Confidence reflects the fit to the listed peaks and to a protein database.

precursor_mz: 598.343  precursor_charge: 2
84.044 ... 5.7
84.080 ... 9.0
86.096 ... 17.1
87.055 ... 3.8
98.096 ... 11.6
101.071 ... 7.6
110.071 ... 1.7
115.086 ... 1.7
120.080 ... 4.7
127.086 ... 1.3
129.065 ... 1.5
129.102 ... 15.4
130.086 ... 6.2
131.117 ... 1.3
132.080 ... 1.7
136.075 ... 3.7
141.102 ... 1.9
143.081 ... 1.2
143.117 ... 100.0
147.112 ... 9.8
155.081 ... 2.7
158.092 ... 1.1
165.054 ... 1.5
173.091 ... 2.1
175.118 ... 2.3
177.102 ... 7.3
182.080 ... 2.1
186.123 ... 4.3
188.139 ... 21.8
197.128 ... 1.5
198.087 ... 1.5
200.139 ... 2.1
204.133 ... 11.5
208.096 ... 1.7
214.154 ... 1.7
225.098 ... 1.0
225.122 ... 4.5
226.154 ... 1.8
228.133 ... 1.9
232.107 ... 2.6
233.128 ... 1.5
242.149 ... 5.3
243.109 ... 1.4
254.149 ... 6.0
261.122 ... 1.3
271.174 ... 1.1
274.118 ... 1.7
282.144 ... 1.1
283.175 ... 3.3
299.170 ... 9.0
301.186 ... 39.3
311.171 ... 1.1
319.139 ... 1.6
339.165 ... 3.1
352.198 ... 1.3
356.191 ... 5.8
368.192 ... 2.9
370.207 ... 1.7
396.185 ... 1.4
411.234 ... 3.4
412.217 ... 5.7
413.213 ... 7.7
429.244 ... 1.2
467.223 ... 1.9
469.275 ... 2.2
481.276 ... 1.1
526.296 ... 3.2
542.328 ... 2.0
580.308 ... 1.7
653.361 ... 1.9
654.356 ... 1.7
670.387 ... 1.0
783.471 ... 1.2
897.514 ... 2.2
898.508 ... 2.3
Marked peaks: [(143.12, "a1"), (301.19, "y3"), (86.10, "L/I immonium"), (129.10, "y1-H2O"), (204.13, "y2"), (147.11, "y1"), (84.08, "K-NH3 immonium"), (299.17, "b2"), (413.21, "b3"), (101.07, "Q immonium"), (130.09, "y1-NH3"), (356.19, "QNL internal"), (412.22, "y4-NH3"), (84.04, "Q-NH3 immonium"), (242.15, "LQ internal"), (186.12, "y2-H2O"), (87.06, "N immonium"), (411.23, "y4-H2O"), (283.18, "y3-H2O"), (526.30, "b4"), (155.08, "PG internal"), (897.51, "y8"), (469.28, "NLQL internal"), (200.14, "NL-CO internal"), (542.33, "y5"), (653.36, "y6-NH3"), (228.13, "NL internal"), (654.36, "b5"), (370.21, "QLQ internal"), (214.15, "LQ-CO internal"), (243.11, "QN internal"), (396.19, "b3-NH3"), (127.09, "PG-CO internal"), (783.47, "y7"), (429.24, "y4"), (271.17, "a2"), (282.14, "b2-NH3"), (670.39, "y6")]
Candidates:
1. (cam)-LQNLQLQPGK (favoured, 75%)
Precursor neutral mass: 1194.671 Da

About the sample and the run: The proteins were cleaved with trypsin. The method of fragmentation was HCD.